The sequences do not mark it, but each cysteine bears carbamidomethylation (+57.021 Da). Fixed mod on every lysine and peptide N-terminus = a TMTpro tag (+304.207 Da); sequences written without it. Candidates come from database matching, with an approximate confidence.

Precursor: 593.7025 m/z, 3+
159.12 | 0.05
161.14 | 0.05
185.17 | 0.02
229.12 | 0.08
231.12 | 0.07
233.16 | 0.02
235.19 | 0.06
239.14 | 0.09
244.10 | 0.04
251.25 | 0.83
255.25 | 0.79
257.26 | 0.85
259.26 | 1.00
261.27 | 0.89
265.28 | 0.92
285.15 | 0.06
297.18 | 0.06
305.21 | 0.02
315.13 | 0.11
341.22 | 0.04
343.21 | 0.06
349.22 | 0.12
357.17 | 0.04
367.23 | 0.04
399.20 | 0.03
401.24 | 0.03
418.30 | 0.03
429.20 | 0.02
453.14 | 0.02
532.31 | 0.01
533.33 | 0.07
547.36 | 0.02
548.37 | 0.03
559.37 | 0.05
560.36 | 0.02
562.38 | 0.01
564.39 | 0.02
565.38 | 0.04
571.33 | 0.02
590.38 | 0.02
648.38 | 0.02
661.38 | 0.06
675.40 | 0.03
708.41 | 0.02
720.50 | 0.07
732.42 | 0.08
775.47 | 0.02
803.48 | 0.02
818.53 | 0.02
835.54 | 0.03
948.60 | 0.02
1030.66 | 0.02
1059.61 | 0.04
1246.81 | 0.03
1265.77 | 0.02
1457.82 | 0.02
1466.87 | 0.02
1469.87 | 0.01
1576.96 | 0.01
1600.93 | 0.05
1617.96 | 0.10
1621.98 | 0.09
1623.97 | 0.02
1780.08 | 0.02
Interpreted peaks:
720.50  y3 +LKR
835.54  y4 +D
948.60  y5 +L
418.30  b1 +L
533.33  b2 +D
661.38  b3 +Q
732.42  b4 +A
1059.61  b7 +VLD
1030.66  y6-17
305.21  intact tag
Proposed sequence: LDQAVLDLKR
Probability: 0.90
Modified residues: only the fixed ones; Calculated monoisotopic mass: 1778.0911 Da; Error: -3.1 ppm; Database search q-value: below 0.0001; Neutral mass: 1778.086 Da

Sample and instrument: The sample was sourced from Cricetulus griseus. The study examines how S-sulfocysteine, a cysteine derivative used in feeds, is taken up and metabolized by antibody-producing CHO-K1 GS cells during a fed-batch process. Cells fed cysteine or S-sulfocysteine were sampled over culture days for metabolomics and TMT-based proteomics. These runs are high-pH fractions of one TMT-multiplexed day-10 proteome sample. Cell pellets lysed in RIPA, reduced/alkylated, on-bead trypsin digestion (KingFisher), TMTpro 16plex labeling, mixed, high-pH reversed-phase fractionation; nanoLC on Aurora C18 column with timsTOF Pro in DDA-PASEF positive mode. The sample: run type: fraction series; strain: CHO-K1 GS; material: cells; extract: tryptic peptides, high pH reversed-phase fraction; fraction: fraction 3. The protein sample was treated with trypsin for digestion. Acquired on timsTOF Pro.